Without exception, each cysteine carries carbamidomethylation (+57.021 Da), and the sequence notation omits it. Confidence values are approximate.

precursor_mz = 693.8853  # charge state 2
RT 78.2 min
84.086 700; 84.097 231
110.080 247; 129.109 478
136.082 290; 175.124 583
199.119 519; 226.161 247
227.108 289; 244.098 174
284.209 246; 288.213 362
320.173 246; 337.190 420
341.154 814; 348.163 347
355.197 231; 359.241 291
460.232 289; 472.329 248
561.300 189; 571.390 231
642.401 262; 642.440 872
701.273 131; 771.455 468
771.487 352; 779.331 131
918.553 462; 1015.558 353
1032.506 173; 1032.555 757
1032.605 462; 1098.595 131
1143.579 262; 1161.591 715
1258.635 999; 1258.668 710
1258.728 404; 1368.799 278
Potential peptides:
1. KPENFEAVLALR: 0.99
Mods: none
Chemical formula: C63H103N17O18
Monoisotopic mass: 1385.7667 Da
Precursor error: -7.7 ppm
Backbone bonds with an ion: 11 of 11
Species: Helicobacter pylori
Measured neutral mass: 1385.756 Da
Stretches of unproven order: none
What each peak is: 175.12 y1; 226.16 b2; 227.11 internal PE; 244.10 internal EN; 288.21 y2; 337.19 b3-H2O; 341.15 internal PEN; 348.16 internal FEA; 355.20 b3; 359.24 y3; 472.33 y4; 571.39 y5; 642.44 y6; 771.49 y7; 918.55 y8; 1015.56 y9-NH3; 1032.61 y9; 1143.58 y10-H2O; 1161.59 y10; 1258.67 y11

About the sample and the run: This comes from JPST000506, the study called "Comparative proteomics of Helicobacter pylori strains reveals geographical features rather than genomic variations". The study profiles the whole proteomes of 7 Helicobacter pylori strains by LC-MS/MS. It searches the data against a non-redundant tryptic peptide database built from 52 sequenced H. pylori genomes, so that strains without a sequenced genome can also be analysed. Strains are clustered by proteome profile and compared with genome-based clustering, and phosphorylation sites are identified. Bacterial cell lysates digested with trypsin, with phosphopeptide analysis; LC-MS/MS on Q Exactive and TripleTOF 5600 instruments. Sample details: organism: Helicobacter pylori. Digestion protease: trypsin.